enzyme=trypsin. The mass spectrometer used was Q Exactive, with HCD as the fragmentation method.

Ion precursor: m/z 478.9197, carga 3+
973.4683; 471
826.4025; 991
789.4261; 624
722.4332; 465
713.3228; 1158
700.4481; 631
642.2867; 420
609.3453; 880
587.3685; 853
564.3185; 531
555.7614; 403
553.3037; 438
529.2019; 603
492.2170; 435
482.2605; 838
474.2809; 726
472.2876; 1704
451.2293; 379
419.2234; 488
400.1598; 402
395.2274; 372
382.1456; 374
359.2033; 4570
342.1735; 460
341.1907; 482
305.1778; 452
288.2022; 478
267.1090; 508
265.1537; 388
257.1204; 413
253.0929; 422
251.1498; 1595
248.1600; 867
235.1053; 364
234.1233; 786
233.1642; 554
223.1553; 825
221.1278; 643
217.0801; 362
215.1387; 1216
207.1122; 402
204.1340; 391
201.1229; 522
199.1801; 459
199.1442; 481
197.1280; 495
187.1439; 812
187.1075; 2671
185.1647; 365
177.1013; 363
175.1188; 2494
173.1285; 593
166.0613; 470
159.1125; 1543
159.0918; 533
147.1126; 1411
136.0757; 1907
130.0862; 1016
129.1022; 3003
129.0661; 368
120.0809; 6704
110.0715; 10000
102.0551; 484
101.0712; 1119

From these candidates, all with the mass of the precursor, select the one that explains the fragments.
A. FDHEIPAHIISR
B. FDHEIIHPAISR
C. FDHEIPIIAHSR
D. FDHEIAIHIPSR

Final answer: D, FDHEIAIHIPSR. How many b and y ions match? 4 for A, 4 for B, 4 for C and 11 for D.

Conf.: 0.99
Explained peaks:
imm(H)	110.07
imm(F)	120.08
y3	359.20
y1	175.12
y4	472.29
internal IH	251.15
b6	713.32
b7	826.40
y5	609.35
internal IH-CO	223.16
b4	529.20
internal HE	267.11
imm(E)	102.06
y3-H2O	341.19
y6	722.43
y3-NH3	342.17
y5²⁺	305.18
internal DH	253.09
b5	642.29
b3	400.16
internal HEIA	451.23
b3-H2O	382.15
a2	235.11